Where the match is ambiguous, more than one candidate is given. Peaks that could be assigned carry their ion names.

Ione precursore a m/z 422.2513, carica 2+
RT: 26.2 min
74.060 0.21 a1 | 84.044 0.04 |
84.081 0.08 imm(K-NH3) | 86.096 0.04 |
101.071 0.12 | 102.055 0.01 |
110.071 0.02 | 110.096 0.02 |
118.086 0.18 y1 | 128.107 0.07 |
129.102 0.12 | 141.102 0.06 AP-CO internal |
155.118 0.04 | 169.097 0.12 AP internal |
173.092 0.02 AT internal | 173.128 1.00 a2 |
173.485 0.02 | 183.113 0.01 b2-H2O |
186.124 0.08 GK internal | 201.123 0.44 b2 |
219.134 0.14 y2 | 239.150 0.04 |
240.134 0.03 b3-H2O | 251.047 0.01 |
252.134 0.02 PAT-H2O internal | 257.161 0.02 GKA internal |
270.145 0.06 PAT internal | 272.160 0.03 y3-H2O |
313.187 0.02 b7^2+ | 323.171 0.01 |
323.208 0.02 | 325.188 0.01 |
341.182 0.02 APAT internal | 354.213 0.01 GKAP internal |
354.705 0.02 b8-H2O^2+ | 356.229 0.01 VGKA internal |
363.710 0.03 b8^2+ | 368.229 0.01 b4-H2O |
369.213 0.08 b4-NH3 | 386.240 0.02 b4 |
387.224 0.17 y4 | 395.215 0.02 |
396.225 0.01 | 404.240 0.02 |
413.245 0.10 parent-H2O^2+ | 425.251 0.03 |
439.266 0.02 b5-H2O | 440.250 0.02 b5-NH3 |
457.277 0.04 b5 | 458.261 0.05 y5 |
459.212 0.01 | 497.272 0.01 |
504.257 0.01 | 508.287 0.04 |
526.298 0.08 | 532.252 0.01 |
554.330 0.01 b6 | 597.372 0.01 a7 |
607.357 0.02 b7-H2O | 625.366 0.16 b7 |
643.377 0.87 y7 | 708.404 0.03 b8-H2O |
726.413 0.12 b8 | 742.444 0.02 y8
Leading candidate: TVGKAPATV (prob. 99%)
Modifications: none
Mass error: +2.2 ppm
Bond coverage: 7 of 8
Protein: Protein capicua homolog (CIC, Q96RK0)
Position in protein: 1661-1669
Species: Homo sapiens
Residues whose order the peaks leave open: G3-K4

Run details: The sample material stems from Homo sapiens. Sample conditions: run type: fraction series; strain: SK-N-MC expressing HLA-A*02:01; material: cells; health: Ewing sarcoma; treatment: interferon gamma; dose: 100 IU/mL; time: 24 h; extract: HLA class I peptides (bb7.2 immunoprecipitation); fraction: 9. Prep note: protease digestion skipped. Spectra were recorded on Orbitrap Fusion using HCD fragmentation.